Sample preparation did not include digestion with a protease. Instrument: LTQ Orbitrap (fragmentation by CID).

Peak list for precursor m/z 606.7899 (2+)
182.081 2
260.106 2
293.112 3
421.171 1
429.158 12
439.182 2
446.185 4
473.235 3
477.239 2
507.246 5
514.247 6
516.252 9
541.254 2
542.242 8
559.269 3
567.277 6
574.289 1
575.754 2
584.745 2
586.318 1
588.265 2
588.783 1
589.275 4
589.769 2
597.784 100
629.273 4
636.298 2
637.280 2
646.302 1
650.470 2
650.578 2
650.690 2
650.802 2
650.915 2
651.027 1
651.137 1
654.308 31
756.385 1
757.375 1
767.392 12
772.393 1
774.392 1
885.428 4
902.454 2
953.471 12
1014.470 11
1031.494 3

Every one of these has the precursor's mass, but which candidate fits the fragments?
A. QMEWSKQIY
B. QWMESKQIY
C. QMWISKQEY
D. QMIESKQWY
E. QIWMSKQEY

QMWISKQEY (C). Matched b and y ions by option: 6 for A, 5 for B, 15 for C, 7 for D and 10 for E.

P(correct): 99%
What each peak is: 182.081 [y1] | 260.106 [b2] | 293.112 [y2-H2O] | 421.171 [y3-H2O] | 429.158 [b3-NH3] | 439.182 [y3] | 446.185 [b3] | 473.235 [int. SKQE] | 477.239 [y7++] | 507.246 [b8-H2O++] | 516.252 [b8++] | 541.254 [b4-H2O] | 542.242 [b4-NH3] | 559.269 [b4] | 567.277 [y4] | 597.784 [p-H2O++] | 629.273 [b5-NH3] | 636.298 [y5-H2O] | 637.280 [y5-NH3] | 646.302 [b5] | 654.308 [y5] | 756.385 [b6-H2O] | 757.375 [b6-NH3] | 767.392 [y6] | 774.392 [b6] | 885.428 [b7-NH3] | 902.454 [b7] | 953.471 [y7] | 1014.470 [b8-NH3] | 1031.494 [b8]